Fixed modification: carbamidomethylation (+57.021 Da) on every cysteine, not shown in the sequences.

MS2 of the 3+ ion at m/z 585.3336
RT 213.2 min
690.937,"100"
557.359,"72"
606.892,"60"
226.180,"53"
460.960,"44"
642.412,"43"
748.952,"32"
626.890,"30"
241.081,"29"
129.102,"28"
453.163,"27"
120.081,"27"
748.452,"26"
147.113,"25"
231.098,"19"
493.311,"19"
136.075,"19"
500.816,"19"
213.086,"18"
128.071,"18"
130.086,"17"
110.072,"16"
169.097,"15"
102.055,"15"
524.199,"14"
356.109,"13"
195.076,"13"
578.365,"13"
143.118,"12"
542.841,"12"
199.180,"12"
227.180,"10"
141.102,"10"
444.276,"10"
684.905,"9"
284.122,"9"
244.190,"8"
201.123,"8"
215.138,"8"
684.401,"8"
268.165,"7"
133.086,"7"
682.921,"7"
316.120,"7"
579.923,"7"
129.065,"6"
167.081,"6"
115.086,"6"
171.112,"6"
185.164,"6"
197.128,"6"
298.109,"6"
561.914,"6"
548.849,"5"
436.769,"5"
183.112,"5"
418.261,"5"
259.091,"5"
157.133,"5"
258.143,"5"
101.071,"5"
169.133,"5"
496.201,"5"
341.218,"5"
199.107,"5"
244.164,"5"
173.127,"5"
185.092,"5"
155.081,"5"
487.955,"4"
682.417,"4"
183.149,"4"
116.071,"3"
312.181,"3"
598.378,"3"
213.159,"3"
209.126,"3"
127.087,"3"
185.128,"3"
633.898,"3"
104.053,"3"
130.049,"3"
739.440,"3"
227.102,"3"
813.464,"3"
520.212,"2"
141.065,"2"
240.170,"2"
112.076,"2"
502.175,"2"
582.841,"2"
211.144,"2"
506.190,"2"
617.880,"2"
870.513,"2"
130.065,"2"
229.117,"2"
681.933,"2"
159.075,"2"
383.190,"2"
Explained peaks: 147.113 y1, 444.276 y7(2+), 500.816 y8(2+), 557.359 y9(2+), 606.892 y10(2+), 642.412 y11(2+), 690.937 y12(2+), 460.960 y12(3+), 748.452 y13(2+), 259.091 b2, 129.102 y1-18, 130.086 y1-17, 870.513 y7-17, 548.849 y9-17(2+), 598.378 y10-17(2+), 633.898 y11-17(2+), 681.933 y12-18(2+), 739.440 y13-18(2+), 241.081 b2-18, 356.109 b3-18, 453.163 b4-18, 524.199 b5-18, 102.055 a1, 231.098 a2, 141.102 int PA-28, 143.118 int AV-28, 169.097 int PA, 171.112 int AV, 173.127 int IS-28, 183.112 int IS-18, 185.092 int DP-28, 185.164 int VL-28, 201.123 int IS, 213.086 int DP, 213.159 int VL, 229.117 int EV, 268.165 int PAV, 284.122 int DPA, 383.190 int DPAV, 748.952 y13(2+) iso1
Possible sequences:
1) EEDPAVLISEVLRRK (prob. 0.99)
Mods: none | Calculated monoisotopic mass: 1752.9734 Da | Error: +3.2 ppm | Matched intensity: 62% | Bond coverage: 8 of 14 | Observed mass: 1752.979 Da | Order not shown by the fragments: S9-R14

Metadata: The sample was prepared from Homo sapiens. Conditions of this sample: material: colorectal tissue, microdissected cells (FFPE); clinical group: normal mucosa. The peptides come from proteins digested with trypsin. These are HCD spectra.